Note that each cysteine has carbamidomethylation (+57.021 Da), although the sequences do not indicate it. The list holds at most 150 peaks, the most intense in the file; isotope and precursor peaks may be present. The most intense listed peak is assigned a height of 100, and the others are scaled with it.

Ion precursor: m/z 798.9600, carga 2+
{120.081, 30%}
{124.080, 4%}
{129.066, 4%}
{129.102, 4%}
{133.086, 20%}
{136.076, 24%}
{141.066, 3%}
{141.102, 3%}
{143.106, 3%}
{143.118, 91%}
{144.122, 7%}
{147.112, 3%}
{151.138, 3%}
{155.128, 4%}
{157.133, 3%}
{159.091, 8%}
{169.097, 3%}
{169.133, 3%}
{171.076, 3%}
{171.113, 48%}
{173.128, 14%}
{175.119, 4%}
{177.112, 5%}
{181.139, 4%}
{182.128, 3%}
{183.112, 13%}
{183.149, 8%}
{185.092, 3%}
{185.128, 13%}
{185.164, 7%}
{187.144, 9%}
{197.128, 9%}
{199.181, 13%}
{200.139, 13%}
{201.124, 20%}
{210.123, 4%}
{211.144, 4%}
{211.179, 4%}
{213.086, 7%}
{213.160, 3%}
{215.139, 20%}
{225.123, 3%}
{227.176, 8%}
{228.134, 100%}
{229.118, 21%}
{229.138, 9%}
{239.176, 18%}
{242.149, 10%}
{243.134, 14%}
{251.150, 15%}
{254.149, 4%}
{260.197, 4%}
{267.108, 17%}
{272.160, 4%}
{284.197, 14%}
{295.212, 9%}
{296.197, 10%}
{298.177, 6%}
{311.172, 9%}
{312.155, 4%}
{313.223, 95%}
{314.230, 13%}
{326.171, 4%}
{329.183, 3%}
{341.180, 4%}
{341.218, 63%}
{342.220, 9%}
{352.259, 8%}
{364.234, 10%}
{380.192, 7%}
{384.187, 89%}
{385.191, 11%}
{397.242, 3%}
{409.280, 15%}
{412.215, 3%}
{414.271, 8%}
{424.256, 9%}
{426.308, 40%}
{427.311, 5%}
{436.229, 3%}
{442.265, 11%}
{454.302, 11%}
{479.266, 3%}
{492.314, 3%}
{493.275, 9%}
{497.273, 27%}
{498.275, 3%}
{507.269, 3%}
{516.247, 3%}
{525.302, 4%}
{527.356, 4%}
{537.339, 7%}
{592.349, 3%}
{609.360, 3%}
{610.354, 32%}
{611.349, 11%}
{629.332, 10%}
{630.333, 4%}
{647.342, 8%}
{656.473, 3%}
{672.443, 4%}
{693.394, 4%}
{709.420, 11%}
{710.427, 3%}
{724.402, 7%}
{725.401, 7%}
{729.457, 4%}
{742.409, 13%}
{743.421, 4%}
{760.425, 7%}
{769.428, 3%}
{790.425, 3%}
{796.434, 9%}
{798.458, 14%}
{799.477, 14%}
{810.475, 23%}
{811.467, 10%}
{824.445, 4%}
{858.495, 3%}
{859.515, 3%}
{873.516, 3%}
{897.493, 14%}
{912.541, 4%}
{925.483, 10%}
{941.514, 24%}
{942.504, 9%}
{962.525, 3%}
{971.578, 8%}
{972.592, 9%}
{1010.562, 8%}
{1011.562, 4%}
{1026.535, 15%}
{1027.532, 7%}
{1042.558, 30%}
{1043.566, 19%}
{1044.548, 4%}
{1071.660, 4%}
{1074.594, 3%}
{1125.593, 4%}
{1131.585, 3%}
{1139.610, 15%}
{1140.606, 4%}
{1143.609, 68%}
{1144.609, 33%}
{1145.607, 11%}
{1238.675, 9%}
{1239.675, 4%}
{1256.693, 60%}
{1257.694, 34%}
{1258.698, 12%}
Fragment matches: 384.19 -> y3 +HEV, 497.27 -> y4 +L, 610.35 -> y5 +L, 709.42 -> y6 +V, 810.48 -> y7 +T, 941.51 -> y8 +M, 1042.56 -> y9 +T, 1143.61 -> y10 +T, 1256.69 -> y11 +L, 171.11 -> b2 +GL, 228.13 -> b3 +G, 341.22 -> b4 +I, 454.30 -> b5 +L, 229.12 -> y2-H2O, 479.27 -> y4-H2O, 592.35 -> y5-H2O, 1125.59 -> y10-H2O, 1238.68 -> y11-H2O, 210.12 -> b3-H2O, 537.34 -> b6-H2O, 769.43 -> b8-H2O, 143.12 -> a2, 200.14 -> a3, 313.22 -> a4, 426.31 -> a5, 173.13 -> internal TV-CO, 183.11 -> internal TV-H2O, 185.16 -> internal VL-CO, 187.14 -> internal LT-CO, 197.13 -> internal LT-H2O, 199.18 -> internal IL-CO, 201.12 -> internal TV, 213.16 -> internal VL, 215.14 -> internal LT, 227.18 -> internal IL, 251.15 -> internal LH, 267.11 -> internal HE, 284.20 -> internal LGI, 364.23 -> internal LLH, 380.19 -> internal LHE, 493.28 -> internal LLHE, 144.12 -> a2 isotope, 229.14 -> b3 isotope, 342.22 -> b4 isotope, 385.19 -> y3 isotope, 427.31 -> a5 isotope, 498.28 -> y4 isotope, 710.43 -> y6 isotope, 1043.57 -> y9 isotope, 1144.61 -> y10 isotope, 1145.61 -> y10 2nd isotope, 1239.68 -> y11-H2O isotope, 1257.69 -> y11 isotope, 1258.70 -> y11 2nd isotope
Candidates: {"GLGILTTMTVLLHEV": "high"}
PTMs: none | Elemental formula: C72H125N17O21S | Calculated monoisotopic mass: 1595.8957 Da | Precursor mass error: +6.1 ppm | Cleavages seen: 11 of 14 | Protein match: Zinc transporter SLC39A7 (SLC39A7, Q92504) | Residues: 346-360 | Species: Homo sapiens | Neutral mass: 1595.905 Da

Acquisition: The sample analysed here came from Homo sapiens. The sample: material: cells; time: 8 h chase. MS2 fragmentation method: HCD.